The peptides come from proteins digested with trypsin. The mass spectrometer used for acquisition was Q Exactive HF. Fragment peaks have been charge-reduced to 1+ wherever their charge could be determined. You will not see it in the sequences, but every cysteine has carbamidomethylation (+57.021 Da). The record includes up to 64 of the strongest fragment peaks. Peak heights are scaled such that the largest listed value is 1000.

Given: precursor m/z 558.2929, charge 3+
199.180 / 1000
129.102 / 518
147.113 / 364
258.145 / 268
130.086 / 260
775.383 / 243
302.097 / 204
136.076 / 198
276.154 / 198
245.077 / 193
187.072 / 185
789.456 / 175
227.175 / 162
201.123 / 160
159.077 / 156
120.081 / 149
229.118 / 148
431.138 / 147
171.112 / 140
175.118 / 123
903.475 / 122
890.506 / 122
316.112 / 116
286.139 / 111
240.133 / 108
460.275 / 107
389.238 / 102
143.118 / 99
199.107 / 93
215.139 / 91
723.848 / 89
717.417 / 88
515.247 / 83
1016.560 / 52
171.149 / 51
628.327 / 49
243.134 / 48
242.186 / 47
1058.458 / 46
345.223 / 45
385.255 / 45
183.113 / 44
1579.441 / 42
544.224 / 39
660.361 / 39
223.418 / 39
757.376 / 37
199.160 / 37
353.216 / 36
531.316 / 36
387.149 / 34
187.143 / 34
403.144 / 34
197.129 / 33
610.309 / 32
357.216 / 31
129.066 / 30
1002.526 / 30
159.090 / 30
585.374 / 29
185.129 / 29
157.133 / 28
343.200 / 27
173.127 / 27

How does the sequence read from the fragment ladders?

The precursor has m/z 558.2929 and charge 3+, which gives a neutral mass of 1671.857 Da.

From a start of water plus a proton (19.018), the y ions read from the C-terminal end:
y1 147.113: +128.095 = K
y2 276.154: +129.041 = E
y3 389.238: +113.084 = L/I
y4 460.275: +71.037 = A
y5 531.316: +71.041 = A
y6 660.361: +129.045 = E
y7 775.383: +115.022 = D
y8 903.475: +128.092 = K
y9 1016.560: +113.085 = L/I
The whole peptide (MH+) lies 656.30 above the last y ion, matching a stretch of undetermined residues

Sequence with mass gaps: [gap 656.30]LKDEAALEK. Any L could be I.

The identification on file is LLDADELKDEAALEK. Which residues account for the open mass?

The gap of 656.30 is LLDADE, calculated 656.302.
The whole peptide comes to 1671.857 Da, against 1671.857 measured.

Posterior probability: 99%
Labelled peaks: y1 +K (147.113), y2 +E (276.154), y3 +L (389.238), y4 +A (460.275), y5 +A (531.316), y6 +E (660.361), y7 +D (775.383), y8 +K (903.475), y9 +L (1016.560), y13^2 (723.848), b2 +LL (227.175), y1-H2O (129.102), y1-NH3 (130.086), y2-H2O (258.145), y7-H2O (757.376), a2 (199.180), int AL-CO (157.133), int DA-CO (159.077), int AL (185.129), int DA (187.072), int LD-CO (201.123), int EL-CO (215.139), int LD (229.118), int LK (242.186), int EL (243.134), int DE (245.077), int DAD (302.097), int ADE (316.112), int LKD (357.216), int DEAA (387.149), int DADE (431.138)